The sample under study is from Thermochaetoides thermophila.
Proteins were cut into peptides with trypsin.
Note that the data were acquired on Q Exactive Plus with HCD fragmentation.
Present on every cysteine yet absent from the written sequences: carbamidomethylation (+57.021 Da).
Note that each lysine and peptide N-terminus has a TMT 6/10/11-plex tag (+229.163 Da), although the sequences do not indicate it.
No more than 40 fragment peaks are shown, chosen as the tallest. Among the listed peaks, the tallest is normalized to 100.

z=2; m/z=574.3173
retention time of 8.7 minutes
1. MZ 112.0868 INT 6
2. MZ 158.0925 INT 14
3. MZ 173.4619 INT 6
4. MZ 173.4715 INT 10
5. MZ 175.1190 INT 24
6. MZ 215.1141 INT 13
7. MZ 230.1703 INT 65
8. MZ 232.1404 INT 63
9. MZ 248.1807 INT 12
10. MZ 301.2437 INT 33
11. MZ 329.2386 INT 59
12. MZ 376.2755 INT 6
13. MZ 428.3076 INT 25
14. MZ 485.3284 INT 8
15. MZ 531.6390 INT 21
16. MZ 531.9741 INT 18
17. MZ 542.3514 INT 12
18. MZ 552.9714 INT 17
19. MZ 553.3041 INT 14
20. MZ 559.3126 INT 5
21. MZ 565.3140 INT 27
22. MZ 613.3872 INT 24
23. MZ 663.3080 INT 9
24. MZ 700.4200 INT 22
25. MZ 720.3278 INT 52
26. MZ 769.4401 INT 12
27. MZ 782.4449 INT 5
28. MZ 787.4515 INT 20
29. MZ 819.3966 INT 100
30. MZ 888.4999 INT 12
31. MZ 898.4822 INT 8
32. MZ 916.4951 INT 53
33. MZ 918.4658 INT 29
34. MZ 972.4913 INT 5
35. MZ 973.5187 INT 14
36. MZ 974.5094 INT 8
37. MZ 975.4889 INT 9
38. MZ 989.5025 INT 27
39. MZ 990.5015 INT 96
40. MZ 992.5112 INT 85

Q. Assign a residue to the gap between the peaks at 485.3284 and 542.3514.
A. They sit 57.0230 apart, and that matches glycine (G) (residue mass 57.0215).

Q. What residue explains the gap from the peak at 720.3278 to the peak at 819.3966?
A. The two peaks differ by 99.0688; this matches valine (V), residue mass 99.0684.

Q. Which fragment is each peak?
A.
175.1190  y1 +R
232.1404  y2 +G
663.3080  y7
720.3278  y8 +G
819.3966  y9 +V
329.2386  b1 +V
428.3076  b2 +V
485.3284  b3 +G
542.3514  b4 +G
613.3872  b5 +A
700.4200  b6 +S
787.4515  b7 +S
916.4951  b8 +E
973.5187  b9 +G
158.0925  y1-NH3
215.1141  y2-NH3
769.4401  b7-H2O
898.4822  b8-H2O
301.2437  a1
888.4999  a8
565.3140  precursor-H2O++
112.0868  Imm-R-NH3
230.1703  intact tag

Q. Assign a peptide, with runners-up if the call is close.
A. VVGGASSEGR
P(correct): 99%